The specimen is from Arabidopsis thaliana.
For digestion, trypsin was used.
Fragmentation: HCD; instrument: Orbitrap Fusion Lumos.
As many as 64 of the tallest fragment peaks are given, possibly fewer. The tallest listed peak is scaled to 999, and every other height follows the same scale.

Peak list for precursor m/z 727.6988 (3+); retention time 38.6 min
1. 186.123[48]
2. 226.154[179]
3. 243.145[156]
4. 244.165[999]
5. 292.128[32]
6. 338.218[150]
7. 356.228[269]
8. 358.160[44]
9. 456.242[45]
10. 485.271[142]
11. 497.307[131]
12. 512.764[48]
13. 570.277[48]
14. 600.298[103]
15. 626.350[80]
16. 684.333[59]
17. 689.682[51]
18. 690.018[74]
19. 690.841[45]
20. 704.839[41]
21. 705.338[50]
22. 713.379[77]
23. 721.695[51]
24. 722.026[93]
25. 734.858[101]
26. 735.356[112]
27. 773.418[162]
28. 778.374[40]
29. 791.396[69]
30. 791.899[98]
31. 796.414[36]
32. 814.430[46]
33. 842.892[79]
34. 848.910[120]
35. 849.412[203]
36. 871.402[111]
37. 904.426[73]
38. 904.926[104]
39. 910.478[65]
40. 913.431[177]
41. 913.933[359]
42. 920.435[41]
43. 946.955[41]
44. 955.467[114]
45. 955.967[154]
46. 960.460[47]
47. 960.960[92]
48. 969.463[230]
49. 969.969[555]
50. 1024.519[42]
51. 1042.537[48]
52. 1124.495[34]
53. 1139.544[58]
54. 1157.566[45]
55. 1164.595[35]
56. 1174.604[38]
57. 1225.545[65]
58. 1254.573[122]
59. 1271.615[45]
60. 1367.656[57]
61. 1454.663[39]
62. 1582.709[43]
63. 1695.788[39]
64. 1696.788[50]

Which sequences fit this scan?
1. GGKLEN(+0.98)LTLDDNHFEGPVPK (0.99)

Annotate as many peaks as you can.
244.165 y2
969.969 y17^2+
913.933 y16^2+ isotope
356.228 b4
969.463 b18^2+
849.412 y15^2+ isotope
226.154 y2-H2O
913.431 y16^2+
773.418 y7
243.145 b3
338.218 b4-H2O
485.271 b5
497.307 y5
1254.573 y11
848.910 y15^2+
735.356 y13^2+ isotope
871.402 b16^2+
904.926 y16-NH3^2+
600.298 b6
734.858 y13^2+
791.899 y14^2+ isotope
722.026 parent-NH3^3+
960.960 b18-H2O^2+ isotope
626.350 y6
842.892 b15^2+
713.379 b7
690.018 y18^3+ isotope
904.426 y16-H2O^2+
791.396 y14^2+
910.478 y8
684.333 y12^2+
1139.544 y10
1367.656 y12
689.682 y18^3+
721.695 parent-H2O^3+
705.338 b13^2+ isotope
186.123 internal-GK
512.764 y9^2+
570.277 y10^2+
1042.537 b10
960.460 b18-H2O^2+
814.430 b8
1271.615 b12
1157.566 b11
358.160 internal-LEN(+0.98)
1024.519 y9
704.839 b13^2+
778.374 b14^2+
796.414 b8-H2O